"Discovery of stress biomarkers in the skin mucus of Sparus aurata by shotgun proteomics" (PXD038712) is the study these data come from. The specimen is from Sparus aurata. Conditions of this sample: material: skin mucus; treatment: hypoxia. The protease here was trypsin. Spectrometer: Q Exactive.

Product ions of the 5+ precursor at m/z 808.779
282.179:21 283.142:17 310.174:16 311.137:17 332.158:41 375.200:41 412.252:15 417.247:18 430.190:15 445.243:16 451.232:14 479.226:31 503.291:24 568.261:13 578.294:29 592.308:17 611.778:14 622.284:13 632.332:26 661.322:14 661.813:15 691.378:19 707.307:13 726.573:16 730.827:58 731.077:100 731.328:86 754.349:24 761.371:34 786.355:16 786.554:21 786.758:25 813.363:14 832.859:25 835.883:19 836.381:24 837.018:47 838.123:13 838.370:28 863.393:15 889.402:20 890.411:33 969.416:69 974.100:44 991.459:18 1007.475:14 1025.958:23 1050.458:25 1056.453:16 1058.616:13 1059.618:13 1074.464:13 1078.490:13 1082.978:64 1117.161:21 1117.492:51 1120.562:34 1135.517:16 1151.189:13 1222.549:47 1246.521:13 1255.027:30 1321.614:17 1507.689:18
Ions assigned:
ion	m/z
y4	503.29
y5 +E	632.33
y6 +E	761.37
y7 +E	890.41
y8 +T	991.46
y9 +S	1078.49
y10 +G	1135.52
y10²⁺	568.26
y11 +S	1222.55
y11²⁺	611.78
y12 +V	1321.61
y13 +W	1507.69
y13²⁺	754.35
y14²⁺ +Y	835.88
y16³⁺ +GH	622.28
y22²⁺	1255.03
y22³⁺	837.02
y26³⁺	974.10
y28³⁺ +ND	1050.46
y30³⁺ +TV	1117.16
b3 +IPA	282.18
b4 +Y	445.24
b5 +F	592.31
b6 +V	691.38
b10	1120.56
y10-H2O	1117.49
y22-NH3²⁺	1246.52
a4	417.25
int. YF-CO	283.14
int. YF	311.14
int. PAY	332.16
int. PSVK	412.25
int. TVND	430.19
int. PAYF	479.23
int. PAYFV	578.29
y14²⁺ isotope	836.38
Putative IDs: {"IPAYFVTVNDPSVKPGEDMDGHYWVSGSTEEEAREK": "99%"}
PTMs: none; Calculated mass: 4038.8582 Da; Intensity explained: 53%; Backbone bonds with an ion: 19 of 35; Source protein: Valine--tRNA ligase (VARS1, A0A671YKS2); Observed mass: 4038.859 Da; Residues whose order the peaks leave open: I1-A3, T7-V8, N9-D10, P11-K14, P15-D20, G21-H22, A33-K36